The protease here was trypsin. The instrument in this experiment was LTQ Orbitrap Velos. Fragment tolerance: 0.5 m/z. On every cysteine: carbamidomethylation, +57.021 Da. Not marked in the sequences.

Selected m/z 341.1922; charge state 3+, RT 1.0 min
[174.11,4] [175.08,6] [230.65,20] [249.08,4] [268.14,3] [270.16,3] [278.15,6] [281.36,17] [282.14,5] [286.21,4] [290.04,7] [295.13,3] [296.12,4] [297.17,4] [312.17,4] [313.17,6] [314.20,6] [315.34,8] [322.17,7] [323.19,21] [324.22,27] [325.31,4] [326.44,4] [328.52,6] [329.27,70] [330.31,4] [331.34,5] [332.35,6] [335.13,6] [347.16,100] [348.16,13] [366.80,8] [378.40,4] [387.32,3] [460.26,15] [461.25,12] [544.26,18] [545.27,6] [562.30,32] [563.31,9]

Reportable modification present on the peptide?
No, there is none to report.

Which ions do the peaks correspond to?
ion	m/z
y3	347.16
b6-H2O++	329.27
b5	562.30
y4++	230.65
b5-H2O or y5-NH3	544.26
y5++	281.36
y4	460.26
b5 isotope	563.31
b7++	366.80
y2	290.04
y1	175.08
b2	249.08
y7++	387.32

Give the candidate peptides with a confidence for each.
TFLVTIGDR
Certainty: almost certain

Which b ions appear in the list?
b2, b5 and b7.